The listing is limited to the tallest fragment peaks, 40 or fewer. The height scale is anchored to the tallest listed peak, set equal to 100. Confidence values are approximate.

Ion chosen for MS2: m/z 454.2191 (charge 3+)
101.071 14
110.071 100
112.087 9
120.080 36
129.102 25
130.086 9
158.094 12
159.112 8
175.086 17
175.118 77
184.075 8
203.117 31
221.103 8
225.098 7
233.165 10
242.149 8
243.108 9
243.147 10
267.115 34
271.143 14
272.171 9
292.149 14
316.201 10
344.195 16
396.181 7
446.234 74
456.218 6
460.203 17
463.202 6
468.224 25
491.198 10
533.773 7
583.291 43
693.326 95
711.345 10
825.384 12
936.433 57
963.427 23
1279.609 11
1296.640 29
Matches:
- M[Oxidation]FIQNQHVGDR | very high
Formula: C57H89N19O18S
Error: +0.1 ppm
Matched intensity: 60%
Cleavages seen: 6 of 10
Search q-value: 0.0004
Neutral mass: 1359.635 Da
Peak labels: immonium Q 101.071; immonium H 110.071; immonium R-17 112.087; immonium F 120.080; y1-17 158.094; y1 175.118; int IQ 242.149; int QN 243.108; a2 267.115; y5^2 292.149; b3-64 344.195; y4 446.234; y8-18^2 468.224; y9^2 533.773; y5 583.291; y6 711.345; y7 825.384; y8-17 936.433

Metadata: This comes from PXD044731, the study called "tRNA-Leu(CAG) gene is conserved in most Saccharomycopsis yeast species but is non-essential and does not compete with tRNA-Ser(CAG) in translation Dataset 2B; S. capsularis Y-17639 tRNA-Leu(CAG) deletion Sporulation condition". The sample was obtained from Saccharomycopsis capsularis. Cells scraped from YM agar after 24 days; Preomics iST lysis, LysC/trypsin digestion, optional iST fractionation; C18 nanoLC (60 or 180 min gradient) on Q Exactive, data-dependent top-12 HCD. The sample: strain: NRRL Y-17639; genotype: tRNA-Leu(CAG) deletion; material: cells; treatment: sporulation condition; medium: YM agar; time: 24 days at 25 °C. Peptides were generated by digestion with trypsin. Note that the instrument was Q Exactive. Peaks come from MaxQuant's processed lists, in which most multiply charged fragments are given as 1+.